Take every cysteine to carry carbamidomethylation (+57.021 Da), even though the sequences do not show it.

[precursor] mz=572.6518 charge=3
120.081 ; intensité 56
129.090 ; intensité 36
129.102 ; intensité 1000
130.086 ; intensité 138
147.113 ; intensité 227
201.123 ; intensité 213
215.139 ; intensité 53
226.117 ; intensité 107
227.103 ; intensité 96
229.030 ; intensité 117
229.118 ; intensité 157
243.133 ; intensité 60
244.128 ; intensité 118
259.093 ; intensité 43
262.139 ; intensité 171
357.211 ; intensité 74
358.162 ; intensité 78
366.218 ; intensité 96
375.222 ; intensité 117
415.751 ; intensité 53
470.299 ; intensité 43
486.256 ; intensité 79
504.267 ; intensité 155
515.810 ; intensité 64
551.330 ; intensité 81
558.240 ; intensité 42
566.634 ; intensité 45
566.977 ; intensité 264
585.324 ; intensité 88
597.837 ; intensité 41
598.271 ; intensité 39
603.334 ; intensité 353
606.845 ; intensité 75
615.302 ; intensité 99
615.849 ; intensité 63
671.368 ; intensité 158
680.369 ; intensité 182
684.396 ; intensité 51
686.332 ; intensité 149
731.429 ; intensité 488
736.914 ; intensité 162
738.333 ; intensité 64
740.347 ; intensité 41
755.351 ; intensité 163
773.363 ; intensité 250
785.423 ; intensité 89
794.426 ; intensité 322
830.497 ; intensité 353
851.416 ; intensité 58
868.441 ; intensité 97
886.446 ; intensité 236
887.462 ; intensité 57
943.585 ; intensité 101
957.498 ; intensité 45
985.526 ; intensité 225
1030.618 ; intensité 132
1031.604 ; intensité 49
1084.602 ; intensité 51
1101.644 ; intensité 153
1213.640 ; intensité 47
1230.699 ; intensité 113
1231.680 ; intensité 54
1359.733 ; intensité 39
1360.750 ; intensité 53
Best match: KDIEEASLVKVELDK (prob. 99%)
Chemical formula: C75H130N18O27
Calculated monoisotopic mass: 1714.9353 Da
Error: -1.0 ppm
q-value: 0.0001
Protein: Neurofilament medium polypeptide (NEFM, P07197)
Organism: Homo sapiens
Observed mass: 1714.934 Da
Peak identities: y1-H2O (129.102); y1-NH3 (130.086); y1 (147.113); int SL (201.123); int IE-CO (215.139); b2-H2O (226.117); b2-NH3 (227.103); int DI (229.118); int IE (243.133); b2 (244.128); int EE (259.093); y2 (262.139); b3 (357.211); int DIE (358.162); y6 2+ (366.218); y3 (375.222); y7 2+ (415.751); int KVEL (470.299); b4 (486.256); y4 (504.267); y9 2+ (515.810); y10 2+ (551.330); p-NH3 3+ (566.977); y5-H2O (585.324); b11-H2O 2+ (597.837); b5-NH3 (598.271); y5 (603.334); b11 2+ (606.845); b5 (615.302); y11 2+ (615.849); b12 2+ (671.368); y12 2+ (680.369); b6 (686.332); y6 (731.429); y13 2+ (736.914); b7-H2O (755.351); b7 (773.363); b14 2+ (785.423); y14 2+ (794.426); y7 (830.497); b8-H2O (868.441); b8 (886.446); y8 (943.585); b9 (985.526); y9 (1030.618); y10 (1101.644); y11 (1230.699); y12 (1359.733)

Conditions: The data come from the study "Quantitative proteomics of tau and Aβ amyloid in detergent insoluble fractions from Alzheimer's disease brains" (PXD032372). Sample from Homo sapiens. Experimental condition: material: frontal cortex; clinical group: Alzheimer's disease. Peptides were produced with Lys-N as the protease. The instrument in this experiment was Orbitrap Eclipse; ions were fragmented by HCD.